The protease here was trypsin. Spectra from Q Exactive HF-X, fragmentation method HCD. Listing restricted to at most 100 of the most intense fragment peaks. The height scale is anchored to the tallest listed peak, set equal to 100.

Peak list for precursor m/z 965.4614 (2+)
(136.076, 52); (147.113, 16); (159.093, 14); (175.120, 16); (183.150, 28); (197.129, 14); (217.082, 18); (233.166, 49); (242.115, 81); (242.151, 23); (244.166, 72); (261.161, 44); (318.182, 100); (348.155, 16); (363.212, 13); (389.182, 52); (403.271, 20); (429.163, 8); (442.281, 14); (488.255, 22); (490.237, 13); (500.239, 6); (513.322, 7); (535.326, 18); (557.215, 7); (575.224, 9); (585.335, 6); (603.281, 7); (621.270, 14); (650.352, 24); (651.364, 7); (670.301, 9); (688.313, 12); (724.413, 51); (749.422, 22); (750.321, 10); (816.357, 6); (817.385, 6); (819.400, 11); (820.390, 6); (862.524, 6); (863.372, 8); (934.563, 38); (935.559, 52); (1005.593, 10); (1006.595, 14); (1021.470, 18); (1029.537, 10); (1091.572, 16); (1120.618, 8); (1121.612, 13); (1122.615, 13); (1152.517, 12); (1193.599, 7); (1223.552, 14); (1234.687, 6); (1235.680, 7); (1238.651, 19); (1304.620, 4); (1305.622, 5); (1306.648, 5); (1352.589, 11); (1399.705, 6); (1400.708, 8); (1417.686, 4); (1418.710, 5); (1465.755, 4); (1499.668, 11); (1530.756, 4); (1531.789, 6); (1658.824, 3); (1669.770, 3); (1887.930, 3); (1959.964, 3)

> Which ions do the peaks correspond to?
147.113 = y1 | 233.166 = a2 | 244.166 = y2 | 261.161 = b2 | 318.182 = b3 | 348.155 = int(FEA) | 490.237 = y4 | 603.281 = y11-H2O²⁺ | 621.270 = y5 | 750.321 = y6 | 1021.470 = y9 | 1152.517 = y10 | 1223.552 = y11 | 1352.589 = y12 | 1499.668 = y13 | 1669.770 = y15

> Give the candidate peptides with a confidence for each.
LFGLFEAMSAIEMMDPK
Probability: 99%

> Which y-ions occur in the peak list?
y1, y2, y4, y5, y6, y9, y10, y11, y12, y13 and y15.

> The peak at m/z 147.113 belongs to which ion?
That's y1 at m/z 147.113, in other words the last residue (K), charge 1+.

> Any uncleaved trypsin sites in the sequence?
None present.